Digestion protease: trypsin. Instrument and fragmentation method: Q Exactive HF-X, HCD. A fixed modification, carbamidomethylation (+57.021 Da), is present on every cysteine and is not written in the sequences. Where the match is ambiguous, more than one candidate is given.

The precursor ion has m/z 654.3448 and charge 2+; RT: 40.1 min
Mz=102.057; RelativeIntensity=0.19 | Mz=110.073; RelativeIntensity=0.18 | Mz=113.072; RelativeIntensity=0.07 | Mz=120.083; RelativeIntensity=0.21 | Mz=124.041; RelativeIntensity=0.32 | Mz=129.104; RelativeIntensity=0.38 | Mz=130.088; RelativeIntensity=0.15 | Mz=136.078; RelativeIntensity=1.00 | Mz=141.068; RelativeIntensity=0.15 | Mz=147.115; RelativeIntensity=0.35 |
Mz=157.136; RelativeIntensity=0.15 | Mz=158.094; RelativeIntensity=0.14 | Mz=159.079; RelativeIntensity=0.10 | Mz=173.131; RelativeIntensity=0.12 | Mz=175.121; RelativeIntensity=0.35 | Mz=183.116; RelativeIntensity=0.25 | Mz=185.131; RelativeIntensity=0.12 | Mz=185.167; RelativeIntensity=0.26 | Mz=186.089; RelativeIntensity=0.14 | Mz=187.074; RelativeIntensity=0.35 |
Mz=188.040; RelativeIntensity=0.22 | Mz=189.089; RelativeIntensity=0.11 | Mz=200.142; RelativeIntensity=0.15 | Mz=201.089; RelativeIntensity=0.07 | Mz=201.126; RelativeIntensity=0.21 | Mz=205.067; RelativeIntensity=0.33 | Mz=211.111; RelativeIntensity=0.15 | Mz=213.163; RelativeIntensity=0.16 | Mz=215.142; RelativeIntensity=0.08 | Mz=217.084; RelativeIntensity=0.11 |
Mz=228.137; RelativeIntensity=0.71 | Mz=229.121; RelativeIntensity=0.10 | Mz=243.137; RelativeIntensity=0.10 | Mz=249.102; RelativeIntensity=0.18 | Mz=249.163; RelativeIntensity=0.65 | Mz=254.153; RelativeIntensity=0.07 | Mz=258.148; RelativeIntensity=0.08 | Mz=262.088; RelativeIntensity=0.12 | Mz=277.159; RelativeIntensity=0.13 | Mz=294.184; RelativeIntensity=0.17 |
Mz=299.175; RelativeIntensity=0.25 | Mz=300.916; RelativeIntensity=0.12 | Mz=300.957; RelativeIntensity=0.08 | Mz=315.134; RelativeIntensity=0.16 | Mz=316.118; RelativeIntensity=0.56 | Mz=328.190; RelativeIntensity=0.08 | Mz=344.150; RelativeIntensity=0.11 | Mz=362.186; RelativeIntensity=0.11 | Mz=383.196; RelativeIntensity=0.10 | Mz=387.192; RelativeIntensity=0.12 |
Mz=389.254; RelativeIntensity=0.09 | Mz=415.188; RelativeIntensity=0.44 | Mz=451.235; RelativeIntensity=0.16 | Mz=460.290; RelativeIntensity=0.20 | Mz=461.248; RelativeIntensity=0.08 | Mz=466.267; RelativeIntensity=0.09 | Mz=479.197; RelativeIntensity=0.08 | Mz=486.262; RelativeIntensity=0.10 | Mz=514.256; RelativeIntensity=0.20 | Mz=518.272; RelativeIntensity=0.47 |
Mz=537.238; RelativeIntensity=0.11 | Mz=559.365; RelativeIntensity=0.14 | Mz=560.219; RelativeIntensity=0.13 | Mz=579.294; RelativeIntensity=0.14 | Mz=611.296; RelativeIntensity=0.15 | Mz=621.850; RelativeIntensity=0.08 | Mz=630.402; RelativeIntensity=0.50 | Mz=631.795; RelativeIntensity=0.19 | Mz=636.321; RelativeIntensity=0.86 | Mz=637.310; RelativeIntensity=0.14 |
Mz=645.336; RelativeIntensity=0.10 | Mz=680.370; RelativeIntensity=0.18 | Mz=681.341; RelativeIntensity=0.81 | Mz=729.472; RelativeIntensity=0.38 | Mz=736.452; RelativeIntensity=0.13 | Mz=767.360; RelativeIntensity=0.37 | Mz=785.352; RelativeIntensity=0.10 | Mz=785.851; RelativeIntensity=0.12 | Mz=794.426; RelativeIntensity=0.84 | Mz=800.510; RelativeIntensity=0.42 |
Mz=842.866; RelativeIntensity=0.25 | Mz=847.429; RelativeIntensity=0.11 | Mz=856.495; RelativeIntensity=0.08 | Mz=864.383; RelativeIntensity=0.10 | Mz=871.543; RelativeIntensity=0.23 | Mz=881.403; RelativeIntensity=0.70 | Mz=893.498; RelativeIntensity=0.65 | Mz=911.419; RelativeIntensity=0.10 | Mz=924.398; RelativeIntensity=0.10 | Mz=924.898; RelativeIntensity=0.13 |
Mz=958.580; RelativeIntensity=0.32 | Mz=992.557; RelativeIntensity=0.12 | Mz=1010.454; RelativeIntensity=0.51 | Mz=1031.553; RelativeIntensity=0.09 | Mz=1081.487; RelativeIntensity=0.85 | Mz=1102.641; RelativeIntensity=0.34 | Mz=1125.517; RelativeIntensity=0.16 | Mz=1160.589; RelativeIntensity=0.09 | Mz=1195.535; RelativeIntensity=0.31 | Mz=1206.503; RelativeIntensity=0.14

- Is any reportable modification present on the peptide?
  None to report.

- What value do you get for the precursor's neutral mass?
  1306.675 Da, which is the difference m/z − 1.00728 multiplied by 2.

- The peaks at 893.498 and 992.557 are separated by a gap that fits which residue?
  The gap equals 99.059 and corresponds to valine (V), which has a residue mass of 99.068.

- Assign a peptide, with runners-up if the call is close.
  ADEVVIYGGTAGR (99%)

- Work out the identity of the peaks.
  136.08 imm Y | 794.43 y8 | 681.34 y7 | 893.50 y9 | 316.12 b3 | 518.27 y6 | 415.19 b4 | 187.07 b2 | 175.12 y1 | 514.26 b5 | 102.06 imm E | 158.09 y1-NH3 | 992.56 y10 | 387.19 a4 | 847.43 b8 | 344.15 internal-DEV | 159.08 a2 | 486.26 a5 | 645.34 precursor-H2O^2 | 461.25 y5 | 328.19 internal-EVV
Probably co-isolated: INAENMGQFER, 2+, precursor 654.81. Ions: 228.14 b2 | 299.18 b3 | 451.24 y3 | 579.29 y4 | 636.32 y5 | 767.36 y6 | 881.40 y7 | 1010.45 y8 | 1081.49 y9 | 1195.54 y10